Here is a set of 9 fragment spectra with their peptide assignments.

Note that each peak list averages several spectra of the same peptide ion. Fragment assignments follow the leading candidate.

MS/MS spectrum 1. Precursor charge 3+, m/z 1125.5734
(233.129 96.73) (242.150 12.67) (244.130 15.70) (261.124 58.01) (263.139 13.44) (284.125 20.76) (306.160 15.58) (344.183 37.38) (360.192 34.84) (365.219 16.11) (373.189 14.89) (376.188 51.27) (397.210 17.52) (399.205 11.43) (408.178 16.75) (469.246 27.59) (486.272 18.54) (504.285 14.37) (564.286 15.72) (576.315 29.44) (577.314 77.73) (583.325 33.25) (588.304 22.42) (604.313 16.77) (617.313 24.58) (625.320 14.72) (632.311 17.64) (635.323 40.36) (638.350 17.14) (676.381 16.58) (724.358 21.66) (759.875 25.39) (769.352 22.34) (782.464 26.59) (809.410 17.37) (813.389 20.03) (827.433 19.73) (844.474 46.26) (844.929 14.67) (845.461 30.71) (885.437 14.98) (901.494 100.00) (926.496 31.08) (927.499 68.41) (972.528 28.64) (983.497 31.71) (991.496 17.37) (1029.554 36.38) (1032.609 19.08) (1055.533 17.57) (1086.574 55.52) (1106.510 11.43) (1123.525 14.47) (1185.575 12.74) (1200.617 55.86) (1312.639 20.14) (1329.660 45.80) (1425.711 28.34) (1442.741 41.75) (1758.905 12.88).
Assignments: 306.160 y2, 577.314 y5, 676.381 y6, 844.474 y8, 901.494 y9, 972.528 y10, 1029.554 y11, 1086.574 y12, 1200.617 y13, 1329.660 y14, 1442.741 y15, 564.286 b5, 635.323 b6, 1123.525 b10, 1312.639 y14-NH3, 1425.711 y15-NH3, 399.205 b4-H2O, 617.313 b6-H2O, 233.129 int. PY-CO, 242.150 int. AVA, 261.124 int. PY, 373.189 int. AVAM
Best hit: LMTAFAPYNNPQVAVAMILENGGAGPAVGTLMR
Estimated probability: 90%
Modifications: none
Species: Escherichia coli

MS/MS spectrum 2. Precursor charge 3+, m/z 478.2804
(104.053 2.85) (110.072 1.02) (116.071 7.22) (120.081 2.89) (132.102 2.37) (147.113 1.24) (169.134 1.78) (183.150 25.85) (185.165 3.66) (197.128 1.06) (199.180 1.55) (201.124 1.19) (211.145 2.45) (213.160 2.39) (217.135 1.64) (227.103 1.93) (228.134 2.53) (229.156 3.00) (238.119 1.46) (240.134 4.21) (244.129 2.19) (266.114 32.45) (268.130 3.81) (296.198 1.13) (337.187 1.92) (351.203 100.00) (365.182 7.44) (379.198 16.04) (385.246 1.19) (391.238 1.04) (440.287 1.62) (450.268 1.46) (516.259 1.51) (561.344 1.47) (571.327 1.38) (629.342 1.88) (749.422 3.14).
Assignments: 147.113 y1, 391.238 y3, 561.344 y5, 749.422 y7, 213.160 b2, 440.287 b4, 571.327 b5, 185.165 a2, 104.053 imm(M)
Best hit: LVLNMLSTGLMIK
Estimated probability: 90%
Modifications: none
Species: Escherichia coli

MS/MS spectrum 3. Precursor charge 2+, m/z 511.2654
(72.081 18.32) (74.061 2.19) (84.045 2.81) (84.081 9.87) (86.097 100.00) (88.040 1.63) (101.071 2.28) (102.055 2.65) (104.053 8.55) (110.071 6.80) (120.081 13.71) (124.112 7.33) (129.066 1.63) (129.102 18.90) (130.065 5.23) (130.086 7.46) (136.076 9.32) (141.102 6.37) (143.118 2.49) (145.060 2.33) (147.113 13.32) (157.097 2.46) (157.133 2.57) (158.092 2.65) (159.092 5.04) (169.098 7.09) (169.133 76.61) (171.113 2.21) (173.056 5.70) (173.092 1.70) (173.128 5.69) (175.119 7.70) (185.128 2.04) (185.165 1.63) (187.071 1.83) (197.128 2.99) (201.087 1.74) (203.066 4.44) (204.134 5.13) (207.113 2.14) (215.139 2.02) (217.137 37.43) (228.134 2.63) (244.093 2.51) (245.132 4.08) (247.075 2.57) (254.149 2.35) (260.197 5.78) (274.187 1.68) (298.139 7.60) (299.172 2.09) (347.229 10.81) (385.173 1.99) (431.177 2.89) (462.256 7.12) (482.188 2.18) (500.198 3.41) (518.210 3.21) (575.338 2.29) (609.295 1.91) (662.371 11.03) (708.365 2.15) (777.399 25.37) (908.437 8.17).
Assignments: 147.113 y1, 260.197 y2, 347.229 y3, 462.256 y4, 575.338 y5, 662.371 y6, 777.399 y7, 908.437 y8, 245.132 b2, 129.102 y1-H2O, 130.086 y1-NH3, 217.137 a2, 203.066 int. DS, 247.075 int. MD, 431.177 int. DSID, 84.081 imm(K-NH3), 86.097 imm(L/I), 88.040 imm(D), 104.053 imm(M)
Best hit: LMDSIDSLK
Estimated probability: 99%
Modifications: none
Species: Escherichia coli

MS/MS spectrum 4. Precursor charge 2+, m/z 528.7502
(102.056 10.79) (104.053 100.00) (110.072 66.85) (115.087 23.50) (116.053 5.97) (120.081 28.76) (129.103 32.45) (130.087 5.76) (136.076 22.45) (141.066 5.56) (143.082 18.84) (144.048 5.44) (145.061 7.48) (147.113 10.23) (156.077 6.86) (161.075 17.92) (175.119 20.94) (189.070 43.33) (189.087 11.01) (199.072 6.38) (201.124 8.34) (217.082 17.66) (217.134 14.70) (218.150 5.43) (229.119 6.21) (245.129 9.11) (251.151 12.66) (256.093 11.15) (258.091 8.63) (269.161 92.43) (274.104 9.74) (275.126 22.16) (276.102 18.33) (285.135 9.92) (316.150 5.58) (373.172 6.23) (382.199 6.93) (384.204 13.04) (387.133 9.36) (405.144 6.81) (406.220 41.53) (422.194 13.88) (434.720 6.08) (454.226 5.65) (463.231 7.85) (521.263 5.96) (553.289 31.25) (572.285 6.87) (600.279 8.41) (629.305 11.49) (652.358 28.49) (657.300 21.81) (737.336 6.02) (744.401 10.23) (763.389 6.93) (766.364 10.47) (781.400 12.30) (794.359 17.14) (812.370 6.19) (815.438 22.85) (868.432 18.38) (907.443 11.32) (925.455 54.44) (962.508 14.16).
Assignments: 269.161 y2, 406.220 y3, 553.289 y4, 652.358 y5, 781.400 y6, 868.432 y7, 434.720 y7++, 925.455 y8, 463.231 y8++, 189.070 b2, 276.102 b3, 405.144 b4, 251.151 y2-H2O, 763.389 y6-H2O, 382.199 y6-H2O++, 907.443 y8-H2O, 454.226 y8-H2O++, 258.091 b3-H2O, 387.133 b4-H2O, 161.075 a2, 145.061 int. GS, 189.087 int. SE-CO, 199.072 int. SE-H2O, 201.124 int. EV-CO, 217.082 int. SE, 229.119 int. EV, 256.093 int. GSE-H2O, 274.104 int. GSE, 275.126 int. HH, 285.135 int. FH, 316.150 int. SEV, 373.172 int. GSEV, 384.204 int. VFH, 422.194 int. FHH, 521.263 int. VFHH, 102.056 imm(E), 104.053 imm(M), 110.072 imm(H), 120.081 imm(F)
Best hit: MGSEVFHHL
Estimated probability: 99%
Modifications: none
Species: Escherichia coli

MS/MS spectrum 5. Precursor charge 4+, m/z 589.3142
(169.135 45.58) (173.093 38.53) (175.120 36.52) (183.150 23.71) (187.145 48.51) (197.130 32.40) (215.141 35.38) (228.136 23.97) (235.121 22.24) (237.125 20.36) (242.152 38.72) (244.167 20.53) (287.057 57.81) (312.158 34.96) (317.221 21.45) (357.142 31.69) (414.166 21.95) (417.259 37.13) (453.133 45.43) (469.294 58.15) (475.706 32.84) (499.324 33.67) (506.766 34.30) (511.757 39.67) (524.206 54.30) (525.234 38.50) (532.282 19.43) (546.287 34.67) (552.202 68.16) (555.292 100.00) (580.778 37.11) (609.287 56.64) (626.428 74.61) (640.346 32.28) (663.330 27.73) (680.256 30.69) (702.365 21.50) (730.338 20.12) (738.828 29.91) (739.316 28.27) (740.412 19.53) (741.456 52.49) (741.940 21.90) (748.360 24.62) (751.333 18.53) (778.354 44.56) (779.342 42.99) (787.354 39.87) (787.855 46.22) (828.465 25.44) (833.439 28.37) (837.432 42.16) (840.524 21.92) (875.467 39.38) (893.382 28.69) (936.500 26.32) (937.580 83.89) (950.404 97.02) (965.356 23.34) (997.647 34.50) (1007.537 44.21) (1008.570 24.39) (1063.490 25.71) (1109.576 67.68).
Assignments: 175.120 y1, 506.766 y9++, 1109.576 y10, 555.292 y10++, 640.346 y12++, 833.439 y16++, 215.141 b2, 546.287 y10-H2O++, 197.130 b2-H2O, 187.145 a2, 532.282 int. PTYLG
Best hit: LTPTYLGESIAVPHGTVEAKDR
Estimated probability: 90%
Modifications: none
Species: Escherichia coli

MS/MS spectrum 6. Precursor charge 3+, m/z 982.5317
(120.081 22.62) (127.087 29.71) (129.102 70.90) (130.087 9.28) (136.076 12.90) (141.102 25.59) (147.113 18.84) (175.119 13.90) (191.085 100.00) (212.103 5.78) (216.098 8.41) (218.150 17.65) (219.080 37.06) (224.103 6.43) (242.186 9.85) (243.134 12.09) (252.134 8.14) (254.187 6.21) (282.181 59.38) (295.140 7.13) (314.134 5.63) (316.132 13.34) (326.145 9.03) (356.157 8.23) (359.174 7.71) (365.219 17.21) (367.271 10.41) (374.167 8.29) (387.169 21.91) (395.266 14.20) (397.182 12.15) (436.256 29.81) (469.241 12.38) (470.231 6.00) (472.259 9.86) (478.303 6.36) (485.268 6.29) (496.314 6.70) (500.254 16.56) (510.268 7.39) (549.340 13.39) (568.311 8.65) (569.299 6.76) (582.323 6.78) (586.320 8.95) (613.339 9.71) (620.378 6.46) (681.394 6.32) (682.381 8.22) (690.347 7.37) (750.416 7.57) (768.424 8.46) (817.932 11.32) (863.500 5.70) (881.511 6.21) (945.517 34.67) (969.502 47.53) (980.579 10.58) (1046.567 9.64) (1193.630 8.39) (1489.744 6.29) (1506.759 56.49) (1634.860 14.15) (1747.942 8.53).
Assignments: 147.113 y1, 218.150 y2, 365.219 y3, 436.256 y4, 549.340 y5, 620.378 y6, 945.517 y9, 1046.567 y10, 1193.630 y11, 1506.759 y14, 1634.860 y15, 817.932 y15++, 1747.942 y16, 219.080 b2, 316.132 b3, 387.169 b4, 500.254 b5, 613.339 b6, 129.102 y1-H2O, 130.087 y1-NH3, 1489.744 y14-NH3, 252.134 b3-CH4SO, 191.085 a2, 359.174 a4, 472.259 a5, 212.103 int. PN, 216.098 int. NT, 242.186 int. IK, 282.181 int. PAL, 314.134 int. PSE, 326.145 int. PNN, 374.167 int. TGNT, 395.266 int. PALL, 397.182 int. PNNA, 496.314 int. PALLT, 510.268 int. PNNAI, 120.081 imm(F)
Best hit: M(ox)APALLTGNTIVIKPSEFTPNNAIAFAK
Estimated probability: 99%
Modifications: oxidation on M1
Species: Escherichia coli

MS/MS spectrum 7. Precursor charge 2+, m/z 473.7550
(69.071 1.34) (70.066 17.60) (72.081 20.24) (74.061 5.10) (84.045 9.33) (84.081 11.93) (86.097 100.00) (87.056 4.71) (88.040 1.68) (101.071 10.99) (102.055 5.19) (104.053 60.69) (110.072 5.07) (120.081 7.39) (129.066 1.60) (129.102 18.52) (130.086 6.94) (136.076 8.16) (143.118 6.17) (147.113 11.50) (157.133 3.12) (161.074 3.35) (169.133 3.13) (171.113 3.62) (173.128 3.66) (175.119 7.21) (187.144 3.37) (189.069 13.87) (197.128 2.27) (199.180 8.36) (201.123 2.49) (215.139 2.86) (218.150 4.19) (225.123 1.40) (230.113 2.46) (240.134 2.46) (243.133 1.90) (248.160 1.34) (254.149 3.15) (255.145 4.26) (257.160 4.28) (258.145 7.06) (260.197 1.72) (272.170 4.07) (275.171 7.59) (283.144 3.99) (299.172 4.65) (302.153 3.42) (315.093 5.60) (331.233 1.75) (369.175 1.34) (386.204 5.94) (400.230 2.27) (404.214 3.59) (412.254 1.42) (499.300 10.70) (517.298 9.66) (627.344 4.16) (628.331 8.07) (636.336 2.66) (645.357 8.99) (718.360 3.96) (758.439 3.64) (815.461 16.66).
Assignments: 147.113 y1, 275.171 y2, 404.214 y3, 517.298 y4, 645.357 y5, 758.439 y6, 815.461 y7, 189.069 b2, 302.153 b3, 129.102 y1-H2O, 130.086 y1-NH3, 257.160 y2-H2O, 258.145 y2-NH3, 386.204 y3-H2O, 627.344 y5-H2O, 628.331 y5-NH3, 161.074 a2, 143.118 int. GI-CO, 171.113 int. GI, 215.139 int. LE-CO, 225.123 int. LE-H2O, 243.133 int. LE, 299.172 int. GIQ, 412.254 int. GIQL, 84.045 imm(E-H2O), 84.081 imm(K-NH3), 86.097 imm(L/I), 101.071 imm(Q), 102.055 imm(E), 104.053 imm(M)
Best hit: MGIQLEQK
Estimated probability: 99%
Modifications: none
Species: Escherichia coli

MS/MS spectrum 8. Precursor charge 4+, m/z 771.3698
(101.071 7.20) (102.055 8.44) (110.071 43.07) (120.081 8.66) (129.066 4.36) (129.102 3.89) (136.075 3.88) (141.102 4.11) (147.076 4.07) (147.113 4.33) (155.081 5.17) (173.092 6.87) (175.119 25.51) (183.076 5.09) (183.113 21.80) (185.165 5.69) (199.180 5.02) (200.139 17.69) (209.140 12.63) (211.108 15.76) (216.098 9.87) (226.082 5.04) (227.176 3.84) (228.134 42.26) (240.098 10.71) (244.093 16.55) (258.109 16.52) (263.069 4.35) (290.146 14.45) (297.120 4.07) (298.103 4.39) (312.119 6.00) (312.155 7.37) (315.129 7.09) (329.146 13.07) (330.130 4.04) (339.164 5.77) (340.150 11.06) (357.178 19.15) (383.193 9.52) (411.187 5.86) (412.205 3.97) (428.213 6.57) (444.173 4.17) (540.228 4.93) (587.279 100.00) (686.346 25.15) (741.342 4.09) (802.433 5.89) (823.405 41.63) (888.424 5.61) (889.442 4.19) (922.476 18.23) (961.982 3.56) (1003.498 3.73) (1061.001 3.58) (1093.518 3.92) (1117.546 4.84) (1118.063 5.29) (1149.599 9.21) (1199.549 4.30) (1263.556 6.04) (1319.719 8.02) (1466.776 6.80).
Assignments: 175.119 y1, 290.146 y2, 587.279 y5, 686.346 y6, 823.405 y7, 412.205 y7++, 922.476 y8, 1149.599 y10, 1319.719 y12, 1466.776 y13, 961.982 y17++, 228.134 b2, 357.178 b3, 428.213 b4, 211.108 b2-NH3, 339.164 b3-H2O, 340.150 b3-NH3, 411.187 b4-NH3, 540.228 b5-NH3, 200.139 a2, 216.098 int. NE-CO, 226.082 int. NE-H2O, 244.093 int. NE, 263.069 int. DM(ox), 297.120 int. NEA-H2O, 312.119 int. EAE-H2O, 315.129 int. NEA, 330.130 int. EAE, 444.173 int. NEAE, 102.055 imm(E), 110.071 imm(H), 120.081 imm(F)
Best hit: LNEAEQ(deam)VLDM(ox)FGDHFGLNIVHVPAEDR
Estimated probability: 90%
Modifications: deamidation on Q6 and oxidation on M10
Species: Escherichia coli

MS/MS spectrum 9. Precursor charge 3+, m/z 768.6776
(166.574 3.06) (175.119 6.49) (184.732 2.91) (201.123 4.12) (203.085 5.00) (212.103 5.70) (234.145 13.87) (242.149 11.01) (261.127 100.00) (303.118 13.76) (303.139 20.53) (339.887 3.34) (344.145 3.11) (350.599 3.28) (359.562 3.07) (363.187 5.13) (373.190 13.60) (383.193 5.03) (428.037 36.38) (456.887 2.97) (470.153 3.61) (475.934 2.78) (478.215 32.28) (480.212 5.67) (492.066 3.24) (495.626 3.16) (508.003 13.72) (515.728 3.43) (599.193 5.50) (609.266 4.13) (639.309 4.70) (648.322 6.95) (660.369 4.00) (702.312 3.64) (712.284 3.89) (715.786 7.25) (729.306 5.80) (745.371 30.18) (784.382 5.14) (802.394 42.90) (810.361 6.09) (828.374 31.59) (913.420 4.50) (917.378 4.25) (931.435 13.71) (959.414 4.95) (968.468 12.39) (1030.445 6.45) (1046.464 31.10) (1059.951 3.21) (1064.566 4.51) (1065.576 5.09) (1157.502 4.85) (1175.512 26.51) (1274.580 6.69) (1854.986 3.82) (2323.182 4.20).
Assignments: 234.145 y2, 363.187 y3, 478.215 y4, 648.322 y6, 745.371 y7, 373.190 y7++, 802.394 y8, 931.435 y9, 1046.464 y10, 1175.512 y11, 1274.580 y12, 242.149 b2, 729.306 b7, 828.374 b8, 959.414 b9, 1030.445 b10, 784.382 y8-H2O, 913.420 y9-H2O, 1157.502 y11-H2O, 712.284 b7-NH3, 810.361 b8-H2O, 203.085 int. MA, 212.103 int. GPG, 344.145 int. VED, 383.193 int. PGID
Best hit: LQEDDGAVMAVEDEGPGIDESK
Estimated probability: 99%
Modifications: none
Species: Escherichia coli

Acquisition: The material is from Escherichia coli. Peptides were fragmented with HCD.